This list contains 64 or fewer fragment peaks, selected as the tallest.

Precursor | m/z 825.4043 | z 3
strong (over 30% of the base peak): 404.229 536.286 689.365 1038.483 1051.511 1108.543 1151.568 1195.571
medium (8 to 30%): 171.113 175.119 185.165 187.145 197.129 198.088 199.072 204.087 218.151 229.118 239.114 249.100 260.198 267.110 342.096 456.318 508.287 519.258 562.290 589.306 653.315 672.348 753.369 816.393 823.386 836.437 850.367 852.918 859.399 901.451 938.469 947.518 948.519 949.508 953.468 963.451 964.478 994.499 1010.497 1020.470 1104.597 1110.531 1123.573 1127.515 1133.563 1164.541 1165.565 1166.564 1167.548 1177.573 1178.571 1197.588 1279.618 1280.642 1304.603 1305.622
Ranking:
1. GILDHPSSSSGIQSGGGTFGIDWAK (0.99)
Mods: none; Calculated monoisotopic mass: 2473.1874 Da; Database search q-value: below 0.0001; Precursor neutral mass: 2473.191 Da; Order not fixed by the main ion series: G1-I2, L3-H5, P6-G11, G17-T18, G20-I21
Peak labels:
| m/z | ion |
|---|---|
| 218.151 | y2 |
| 404.229 | y3 |
| 519.258 | y4 |
| 689.365 | y6 |
| 836.437 | y7 |
| 994.499 | y9 |
| 1051.511 | y10 |
| 1108.543 | y11 |
| 1195.571 | y12 |
| 171.113 | b2 |
| 536.286 | b5 |
| 1038.483 | b11 |
| 1151.568 | b12 |
| 1279.618 | b13 |
| 1164.541 | b24++ |
| 672.348 | y6-NH3 |
| 1177.573 | y12-H2O |
| 1305.622 | y13-H2O |
| 653.315 | y13-H2O++ |
| 963.451 | b10-H2O |
| 1020.470 | b11-H2O |
| 1133.563 | b12-H2O |
| 508.287 | a5 |
| 1010.497 | a11 |
| 1123.573 | a12 |
| 229.118 | int(LD) |
| 1178.571 | y12-H2O isotope |

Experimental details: Protease used: trypsin. Peptides were fragmented with HCD.